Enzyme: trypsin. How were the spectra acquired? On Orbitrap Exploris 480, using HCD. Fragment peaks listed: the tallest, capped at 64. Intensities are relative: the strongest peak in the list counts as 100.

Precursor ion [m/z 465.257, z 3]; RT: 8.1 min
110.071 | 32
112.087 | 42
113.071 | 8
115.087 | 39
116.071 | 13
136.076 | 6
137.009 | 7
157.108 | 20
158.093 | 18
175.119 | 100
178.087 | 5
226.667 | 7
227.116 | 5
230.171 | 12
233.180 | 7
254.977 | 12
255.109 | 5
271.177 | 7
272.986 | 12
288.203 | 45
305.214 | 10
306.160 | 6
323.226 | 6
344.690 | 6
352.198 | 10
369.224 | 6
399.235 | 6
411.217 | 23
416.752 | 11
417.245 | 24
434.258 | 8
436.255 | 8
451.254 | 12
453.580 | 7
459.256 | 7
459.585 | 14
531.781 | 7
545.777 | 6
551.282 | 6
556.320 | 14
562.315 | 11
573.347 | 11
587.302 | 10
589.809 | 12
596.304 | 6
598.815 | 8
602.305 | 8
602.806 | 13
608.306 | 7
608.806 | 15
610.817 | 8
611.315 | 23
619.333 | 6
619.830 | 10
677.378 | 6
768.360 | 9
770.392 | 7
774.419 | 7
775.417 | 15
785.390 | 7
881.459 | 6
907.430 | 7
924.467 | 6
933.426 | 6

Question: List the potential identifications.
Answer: [TMTpro]-MRNDRELR, confident, 99%

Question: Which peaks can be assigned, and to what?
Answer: [(175.12, "y1"), (288.20, "y2"), (112.09, "imm R-NH3"), (417.25, "y3"), (411.22, "b4²⁺"), (157.11, "y1-H2O"), (158.09, "y1-NH3"), (459.59, "precursor-NH3³⁺"), (556.32, "y4-NH3"), (573.35, "y4"), (305.21, "cleaved tag"), (436.26, "b1"), (785.39, "y6-NH3"), (459.26, "precursor-H2O³⁺"), (271.18, "y2-NH3"), (344.69, "y5²⁺"), (399.24, "y3-H2O")]